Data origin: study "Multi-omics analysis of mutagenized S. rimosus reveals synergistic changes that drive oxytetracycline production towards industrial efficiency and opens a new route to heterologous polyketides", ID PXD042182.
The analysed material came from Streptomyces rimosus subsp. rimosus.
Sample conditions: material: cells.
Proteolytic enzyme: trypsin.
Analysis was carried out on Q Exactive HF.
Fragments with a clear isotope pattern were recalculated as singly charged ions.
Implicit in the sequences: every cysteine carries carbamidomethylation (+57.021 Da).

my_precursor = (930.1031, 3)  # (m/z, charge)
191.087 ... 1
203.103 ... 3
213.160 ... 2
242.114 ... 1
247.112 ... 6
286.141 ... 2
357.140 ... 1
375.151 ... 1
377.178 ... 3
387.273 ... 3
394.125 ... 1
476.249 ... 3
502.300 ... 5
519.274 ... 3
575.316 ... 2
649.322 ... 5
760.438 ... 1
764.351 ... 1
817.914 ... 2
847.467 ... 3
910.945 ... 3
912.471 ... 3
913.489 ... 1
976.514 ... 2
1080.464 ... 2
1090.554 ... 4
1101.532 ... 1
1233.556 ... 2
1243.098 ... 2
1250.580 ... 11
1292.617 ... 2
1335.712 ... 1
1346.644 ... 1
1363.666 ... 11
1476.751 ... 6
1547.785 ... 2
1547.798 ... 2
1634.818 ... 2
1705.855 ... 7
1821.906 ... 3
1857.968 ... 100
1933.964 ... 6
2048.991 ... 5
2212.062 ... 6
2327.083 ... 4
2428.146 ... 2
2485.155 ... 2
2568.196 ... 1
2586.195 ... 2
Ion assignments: 377.178 is y3 +SDR; 476.249 is y4 +V; 575.316 is y5 +V; 760.438 is y7 +GK; 847.467 is y8 +S; 976.514 is y9 +E; 1090.554 is y10 +N; 1250.580 is y11 +C; 1363.666 is y12 +L; 1476.751 is y13 +L; 1547.785 is y14 +A; 1634.818 is y15 +S; 817.914 is y15++; 1705.855 is y16 +A; 910.945 is y17++ +D; 1933.964 is y18 +L; 2048.991 is y19 +D; 2212.062 is y20 +Y; 2327.083 is y21 +D; 2428.146 is y22 +T; 2485.155 is y23 +G; 2586.195 is y24 +T; 203.103 is b2 +TT; 1233.556 is y11-NH3; 1346.644 is y12-NH3; 2568.196 is y24-H2O; 286.141 is b3-H2O; 375.151 is int. TGTD; 394.125 is int. DYD
Proposed peptide: TTTGTDYDLDASALLCNESGKVVSDR
Reliability: 99%
PTMs: only the fixed ones; Precursor error: +0.2 ppm; Intensity explained: 41%; Backbone bonds with an ion: 21 of 25; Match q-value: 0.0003; Neutral mass: 2787.287 Da; Order taken from the database: G20-K21, S24-R26